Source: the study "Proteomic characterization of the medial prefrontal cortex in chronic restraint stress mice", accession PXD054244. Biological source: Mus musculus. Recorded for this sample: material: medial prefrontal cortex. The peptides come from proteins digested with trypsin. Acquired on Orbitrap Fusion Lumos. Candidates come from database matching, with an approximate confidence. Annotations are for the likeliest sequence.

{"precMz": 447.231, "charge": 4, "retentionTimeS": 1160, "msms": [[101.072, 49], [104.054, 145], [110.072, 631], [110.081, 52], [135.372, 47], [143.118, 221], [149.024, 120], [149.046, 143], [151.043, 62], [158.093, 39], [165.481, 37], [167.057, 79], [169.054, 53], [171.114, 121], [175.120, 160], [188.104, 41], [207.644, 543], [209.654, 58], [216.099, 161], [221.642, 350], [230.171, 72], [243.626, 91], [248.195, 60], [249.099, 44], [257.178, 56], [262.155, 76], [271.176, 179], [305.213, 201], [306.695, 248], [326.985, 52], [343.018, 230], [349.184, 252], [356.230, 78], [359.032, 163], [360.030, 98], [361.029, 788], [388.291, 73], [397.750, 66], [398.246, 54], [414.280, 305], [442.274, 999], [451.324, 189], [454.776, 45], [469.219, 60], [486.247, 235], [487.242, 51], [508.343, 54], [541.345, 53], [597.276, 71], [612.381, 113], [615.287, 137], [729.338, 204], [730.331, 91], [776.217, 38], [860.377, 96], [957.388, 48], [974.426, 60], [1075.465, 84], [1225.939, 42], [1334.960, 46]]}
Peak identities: 175.120 -> y1 +R; 262.155 -> y2 +S; 349.184 -> y3 +S; 486.247 -> y4 +H; 243.626 -> y4^2; 615.287 -> y5 +E; 729.338 -> y6 +N; 860.377 -> y7 +M; 974.426 -> y8 +N; 1075.465 -> y9 +T; 442.274 -> b1 +[TMTpro]-H; 221.642 -> b1^2; 541.345 -> b2 +V; 271.176 -> b2^2; 612.381 -> b3 +A; 306.695 -> b3^2; 356.230 -> b4^2 +V; 158.093 -> y1-NH3; 469.219 -> y4-NH3; 597.276 -> y5-H2O; 957.388 -> y8-NH3; 397.750 -> b5-H2O^2; 454.776 -> b6-H2O^2; 414.280 -> a1; 143.118 -> int. VA-CO; 171.114 -> int. VA; 188.104 -> int. TN-CO; 216.099 -> int. TN; 104.054 -> imm. M; 110.072 -> imm. H
Interpretation: [TMTpro]-HVAVTNMNEHSSR, probability 0.99
Modified residues: a TMTpro tag on the N-terminus
Neutral mass: 1784.895 Da